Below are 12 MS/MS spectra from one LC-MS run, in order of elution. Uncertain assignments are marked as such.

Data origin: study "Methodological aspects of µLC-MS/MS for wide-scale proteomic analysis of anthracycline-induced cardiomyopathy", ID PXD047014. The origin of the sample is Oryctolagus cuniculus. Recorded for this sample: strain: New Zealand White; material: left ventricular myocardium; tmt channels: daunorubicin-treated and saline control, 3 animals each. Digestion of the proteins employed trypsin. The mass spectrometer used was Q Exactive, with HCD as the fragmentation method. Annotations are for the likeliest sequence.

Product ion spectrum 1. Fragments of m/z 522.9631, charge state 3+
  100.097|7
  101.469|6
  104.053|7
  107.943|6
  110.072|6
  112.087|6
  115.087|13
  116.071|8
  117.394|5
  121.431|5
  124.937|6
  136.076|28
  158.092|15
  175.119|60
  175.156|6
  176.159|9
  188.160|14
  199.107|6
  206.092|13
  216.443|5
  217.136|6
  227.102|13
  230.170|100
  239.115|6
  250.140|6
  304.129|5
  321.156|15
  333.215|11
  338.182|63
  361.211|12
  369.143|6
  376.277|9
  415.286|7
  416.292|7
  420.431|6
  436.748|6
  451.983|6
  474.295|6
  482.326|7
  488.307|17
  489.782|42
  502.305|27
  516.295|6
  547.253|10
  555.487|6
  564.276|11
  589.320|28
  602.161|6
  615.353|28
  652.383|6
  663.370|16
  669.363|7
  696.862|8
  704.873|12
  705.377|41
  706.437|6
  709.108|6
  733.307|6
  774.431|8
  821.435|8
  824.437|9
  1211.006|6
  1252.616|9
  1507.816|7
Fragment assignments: 175.12 = y1 +R | 338.18 = y2 +Y | 564.28 = y4 +PE | 489.78 = y6(2+) +GK(+229.16) | 361.21 = b1 +(+229.16)-M | 474.30 = b2 +I | 589.32 = b3 +D | 502.31 = b5(2+) +GK(+229.16) | 615.35 = b7(2+) +PE | 158.09 = y1-NH3 | 321.16 = y2-NH3 | 547.25 = y4-NH3 | 333.22 = a1 | 199.11 = int. PE-CO | 227.10 = int. PE | 415.29 = int. GK(+229.16) | 104.05 = immonium M | 112.09 = immonium R-NH3 | 136.08 = immonium Y | 230.17 = whole tag
Shortlist:
#1 (+229.16)-MIDGK(+229.16)PEYR (99%)

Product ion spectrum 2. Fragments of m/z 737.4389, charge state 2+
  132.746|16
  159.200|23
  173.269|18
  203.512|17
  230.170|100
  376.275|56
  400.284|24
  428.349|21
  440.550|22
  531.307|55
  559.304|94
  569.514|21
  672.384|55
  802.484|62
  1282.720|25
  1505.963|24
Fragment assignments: 376.28 = y1 +K(+229.16) | 802.48 = y5 | 559.30 = b3 +(+229.16)-SNQ | 672.38 = b4 +I | 531.31 = a3 | 230.17 = whole tag
Shortlist:
#1 (+229.16)-SNQIPTEVK(+229.16) (90%)

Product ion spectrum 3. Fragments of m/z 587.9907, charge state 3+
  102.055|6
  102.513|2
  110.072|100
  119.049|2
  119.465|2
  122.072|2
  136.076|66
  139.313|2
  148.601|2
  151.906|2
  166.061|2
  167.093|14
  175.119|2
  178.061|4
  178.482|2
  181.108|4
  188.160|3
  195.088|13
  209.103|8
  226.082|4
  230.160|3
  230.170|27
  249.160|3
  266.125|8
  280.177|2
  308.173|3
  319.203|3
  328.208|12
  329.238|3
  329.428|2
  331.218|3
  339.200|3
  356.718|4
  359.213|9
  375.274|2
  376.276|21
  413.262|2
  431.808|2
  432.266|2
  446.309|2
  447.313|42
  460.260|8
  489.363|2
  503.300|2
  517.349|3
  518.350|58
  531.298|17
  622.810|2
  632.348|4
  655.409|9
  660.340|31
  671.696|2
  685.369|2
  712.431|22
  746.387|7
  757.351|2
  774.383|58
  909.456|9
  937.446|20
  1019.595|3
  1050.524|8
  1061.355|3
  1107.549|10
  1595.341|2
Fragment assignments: 376.28 = y1 +K(+229.16) | 447.31 = y2 +A | 518.35 = y3 +A | 655.41 = y4 +H | 328.21 = y4(2+) | 712.43 = y5 +G | 356.72 = y5(2+) | 413.26 = y6(2+) +L | 359.21 = b1 +(+229.16)-E | 460.26 = b2 +T | 531.30 = b3 +A | 660.34 = b4 +E | 774.38 = b5 +N | 937.45 = b6 +Y | 1050.52 = b7 +L | 1107.55 = b8 +G | 622.81 = b9(2+) +H | 757.35 = b5-NH3 | 331.22 = a1 | 432.27 = a2 | 503.30 = a3 | 632.35 = a4 | 746.39 = a5 | 909.46 = a6 | 167.09 = int. GH-CO | 181.11 = int. HA-CO | 195.09 = int. GH | 209.10 = int. HA | 266.13 = int. GHA | 308.17 = int. LGH | 102.06 = immonium E | 110.07 = immonium H | 136.08 = immonium Y | 230.17 = whole tag
Shortlist:
#1 (+229.16)-ETAENYLGHAAK(+229.16) (99%)

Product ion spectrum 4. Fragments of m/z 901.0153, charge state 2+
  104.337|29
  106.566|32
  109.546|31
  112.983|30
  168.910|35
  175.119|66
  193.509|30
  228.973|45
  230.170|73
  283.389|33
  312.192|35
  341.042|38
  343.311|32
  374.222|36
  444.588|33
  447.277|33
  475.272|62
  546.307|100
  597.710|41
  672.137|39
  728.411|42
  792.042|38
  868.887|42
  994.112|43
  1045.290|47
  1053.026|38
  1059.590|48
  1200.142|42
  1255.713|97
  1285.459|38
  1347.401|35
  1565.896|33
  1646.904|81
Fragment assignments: 175.12 = y1 +R | 1059.59 = y11 | 1255.71 = y13 +PV | 374.22 = b2 +(+229.16)-GS | 475.27 = b3 +T | 546.31 = b4 +A | 447.28 = a3 | 230.17 = whole tag
Shortlist:
#1 (+229.16)-GSTAPVGGGVFPAISVR (90%)

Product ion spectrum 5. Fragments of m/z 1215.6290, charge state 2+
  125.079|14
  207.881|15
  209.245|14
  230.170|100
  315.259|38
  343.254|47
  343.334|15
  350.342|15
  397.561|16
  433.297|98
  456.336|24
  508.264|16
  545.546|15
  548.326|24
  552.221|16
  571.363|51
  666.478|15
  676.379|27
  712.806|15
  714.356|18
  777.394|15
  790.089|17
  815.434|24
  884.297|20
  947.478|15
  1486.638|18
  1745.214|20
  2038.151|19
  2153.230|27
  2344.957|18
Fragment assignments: 433.30 = y2 +GK(+229.16) | 548.33 = y3 +D | 676.38 = y4 +Q | 343.25 = b1 +(+229.16)-L | 456.34 = b2 +L | 571.36 = b3 +D | 815.43 = b5 +ED | 315.26 = a1 | 230.17 = whole tag
Shortlist:
#1 (+229.16)-LLDEDEGTYTFQIQDGK(+229.16) (90%)

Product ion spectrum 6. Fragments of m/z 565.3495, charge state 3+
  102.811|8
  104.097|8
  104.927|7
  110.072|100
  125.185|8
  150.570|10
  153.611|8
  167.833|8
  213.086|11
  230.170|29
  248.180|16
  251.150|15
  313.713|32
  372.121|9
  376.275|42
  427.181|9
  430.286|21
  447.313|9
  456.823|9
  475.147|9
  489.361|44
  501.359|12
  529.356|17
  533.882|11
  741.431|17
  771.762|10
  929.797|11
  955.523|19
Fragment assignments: 376.28 = y1 +K(+229.16) | 489.36 = y2 +L | 313.71 = y3(2+) +H | 430.29 = b2 +(+229.16)-IS | 529.36 = b3 +V | 741.43 = b5 +PD | 955.52 = b7 +VD | 501.36 = a3 | 213.09 = int. PD | 251.15 = int. LH | 427.18 = int. PDVD | 110.07 = immonium H | 230.17 = whole tag
Shortlist:
#1 (+229.16)-ISVPDVDLHLK(+229.16) (99%)

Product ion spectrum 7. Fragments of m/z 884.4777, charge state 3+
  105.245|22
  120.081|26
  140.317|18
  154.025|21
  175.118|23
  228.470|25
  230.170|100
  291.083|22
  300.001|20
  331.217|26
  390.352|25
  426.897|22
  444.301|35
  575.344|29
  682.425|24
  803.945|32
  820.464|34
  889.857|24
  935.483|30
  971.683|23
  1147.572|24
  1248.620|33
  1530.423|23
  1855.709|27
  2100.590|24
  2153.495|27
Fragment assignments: 175.12 = y1 +R | 820.46 = y7 | 1248.62 = y11 | 331.22 = b1 +(+229.16)-T | 444.30 = b2 +L | 575.34 = b3 +M | 120.08 = immonium F | 230.17 = whole tag
Shortlist:
#1 (+229.16)-TLMLNEDK(+229.16)PTDDFSAVLQR (90%)

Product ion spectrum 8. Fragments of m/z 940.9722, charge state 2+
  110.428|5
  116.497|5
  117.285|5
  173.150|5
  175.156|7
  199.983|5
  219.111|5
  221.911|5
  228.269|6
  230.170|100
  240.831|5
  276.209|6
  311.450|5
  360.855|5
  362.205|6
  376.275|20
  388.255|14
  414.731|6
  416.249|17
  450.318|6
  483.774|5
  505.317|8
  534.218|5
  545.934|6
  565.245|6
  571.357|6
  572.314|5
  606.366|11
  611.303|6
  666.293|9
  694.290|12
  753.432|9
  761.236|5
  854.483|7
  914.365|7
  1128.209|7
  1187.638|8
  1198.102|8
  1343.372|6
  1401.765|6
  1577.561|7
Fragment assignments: 376.28 = y1 +K(+229.16) | 505.32 = y2 +E | 606.37 = y3 +T | 753.43 = y4 +F | 854.48 = y5 +T | 1187.64 = y8 +YGL | 416.25 = b1 +(+229.16)-W | 565.25 = b2 +C(+45.99) | 694.29 = b3 +E | 914.37 = b5 +YG | 388.26 = a1 | 666.29 = a3 | 362.21 = int. LTF | 230.17 = whole tag
Shortlist:
#1 (+229.16)-WC(+45.99)EYGLTFTEK(+229.16) (99%)

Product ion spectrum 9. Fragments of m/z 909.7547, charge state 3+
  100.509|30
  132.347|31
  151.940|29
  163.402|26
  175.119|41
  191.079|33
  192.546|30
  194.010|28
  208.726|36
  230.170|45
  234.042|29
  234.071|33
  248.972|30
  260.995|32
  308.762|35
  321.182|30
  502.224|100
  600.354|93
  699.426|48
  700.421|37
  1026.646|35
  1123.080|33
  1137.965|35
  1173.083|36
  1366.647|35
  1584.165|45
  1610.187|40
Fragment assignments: 175.12 = y1 +R | 502.22 = y4 +PDD | 600.35 = b3 +(+229.16)-LQE | 699.43 = b4 +V | 230.17 = whole tag
Shortlist:
#1 (+229.16)-LQEVPHEGPMC(+45.99)DLLWSDPDDR (60%)

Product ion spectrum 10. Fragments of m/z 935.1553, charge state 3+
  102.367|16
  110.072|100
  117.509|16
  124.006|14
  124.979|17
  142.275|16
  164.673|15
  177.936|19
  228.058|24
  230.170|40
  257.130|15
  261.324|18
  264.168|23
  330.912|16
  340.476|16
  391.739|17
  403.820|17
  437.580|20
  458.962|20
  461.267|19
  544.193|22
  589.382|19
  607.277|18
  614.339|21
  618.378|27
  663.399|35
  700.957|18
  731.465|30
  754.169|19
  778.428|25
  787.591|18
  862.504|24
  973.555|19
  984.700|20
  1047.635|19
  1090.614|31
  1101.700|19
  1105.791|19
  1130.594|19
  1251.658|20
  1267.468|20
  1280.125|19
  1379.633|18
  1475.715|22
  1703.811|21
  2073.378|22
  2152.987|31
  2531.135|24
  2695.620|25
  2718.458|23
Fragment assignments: 663.40 = y3 +WTK(+229.16) | 778.43 = y4 +D | 1475.72 = y10 | 618.38 = b3 +(+229.16)-LFQ | 731.47 = b4 +L | 862.50 = b5 +M | 1090.61 = b7 +VE | 614.34 = b8(2+) +H | 110.07 = immonium H | 230.17 = whole tag
Shortlist:
#1 (+229.16)-LFQLMVEHTPDEENIDWTK(+229.16) (90%)

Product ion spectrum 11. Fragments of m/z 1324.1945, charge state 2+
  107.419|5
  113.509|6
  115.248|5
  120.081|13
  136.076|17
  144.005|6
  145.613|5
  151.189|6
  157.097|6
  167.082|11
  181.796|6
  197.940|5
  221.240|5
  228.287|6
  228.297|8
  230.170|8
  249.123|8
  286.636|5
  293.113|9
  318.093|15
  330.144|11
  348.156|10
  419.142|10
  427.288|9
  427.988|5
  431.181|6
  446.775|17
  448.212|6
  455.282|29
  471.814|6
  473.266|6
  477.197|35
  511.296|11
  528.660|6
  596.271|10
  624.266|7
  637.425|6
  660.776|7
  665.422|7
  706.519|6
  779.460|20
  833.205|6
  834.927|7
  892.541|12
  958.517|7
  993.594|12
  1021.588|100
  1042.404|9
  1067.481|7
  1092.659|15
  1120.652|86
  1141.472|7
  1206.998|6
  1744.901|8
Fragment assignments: 455.28 = b3 +(+229.16)-GPA | 665.42 = b5 +PL | 779.46 = b6 +N | 892.54 = b7 +L | 1021.59 = b8 +E | 1120.65 = b9 +V | 157.10 = y2-H2O | 427.29 = a3 | 637.43 = a5 | 993.59 = a8 | 1092.66 = a9 | 249.12 = int. FT | 293.11 = int. YE | 318.09 = int. SDD | 330.14 = int. PSY-H2O | 348.16 = int. PSY | 419.14 = int. TSDD | 477.20 = int. PSYE | 624.27 = int. PSYEF | 120.08 = immonium F | 136.08 = immonium Y | 230.17 = whole tag
Shortlist:
#1 (+229.16)-GPAPLNLEVPSYEFTSDDLVVVG (90%)

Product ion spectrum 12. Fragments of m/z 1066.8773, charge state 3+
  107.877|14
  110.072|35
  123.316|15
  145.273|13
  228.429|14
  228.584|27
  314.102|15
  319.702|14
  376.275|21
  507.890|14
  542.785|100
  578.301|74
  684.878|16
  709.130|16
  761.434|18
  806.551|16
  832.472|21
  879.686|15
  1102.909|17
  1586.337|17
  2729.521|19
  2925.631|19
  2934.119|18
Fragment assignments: 376.28 = y1 +K(+229.16) | 761.43 = b5 | 832.47 = b6 +A | 542.79 = b8(2+) +HD | 578.30 = b9(2+) +A | 110.07 = immonium H
Shortlist:
#1 (+229.16)-FEALAAHDALVELSGAMNTTAC(+45.99)SLMK(+229.16) (60%)